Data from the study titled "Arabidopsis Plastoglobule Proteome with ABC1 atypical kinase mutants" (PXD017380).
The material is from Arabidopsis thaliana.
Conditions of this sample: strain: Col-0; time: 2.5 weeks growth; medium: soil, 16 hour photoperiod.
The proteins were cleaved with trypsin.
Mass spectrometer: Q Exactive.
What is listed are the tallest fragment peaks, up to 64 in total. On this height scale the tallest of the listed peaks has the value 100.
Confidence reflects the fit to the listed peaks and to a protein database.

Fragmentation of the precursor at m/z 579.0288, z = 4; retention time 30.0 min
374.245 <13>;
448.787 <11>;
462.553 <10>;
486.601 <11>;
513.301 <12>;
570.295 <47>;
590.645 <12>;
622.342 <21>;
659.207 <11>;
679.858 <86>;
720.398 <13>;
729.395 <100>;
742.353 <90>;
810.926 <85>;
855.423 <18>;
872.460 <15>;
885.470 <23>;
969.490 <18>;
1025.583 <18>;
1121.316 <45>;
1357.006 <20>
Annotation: 374.245 is y3 +VQK, 1025.583 is y8, 513.301 is y8^2+, 622.342 is y10^2+ +FA, 679.858 is y11^2+ +D, 729.395 is y12^2+ +V, 486.601 is y12^3+, 810.926 is y13^2+ +Y, 720.398 is y12-18^2+
Candidate sequences: {"NNDSDFYVDFAKEEKHVQK": "high"}
Mods: none; Calculated monoisotopic mass: 2312.0709 Da; Precursor mass error: +6.5 ppm; Cleavages seen: 6 of 18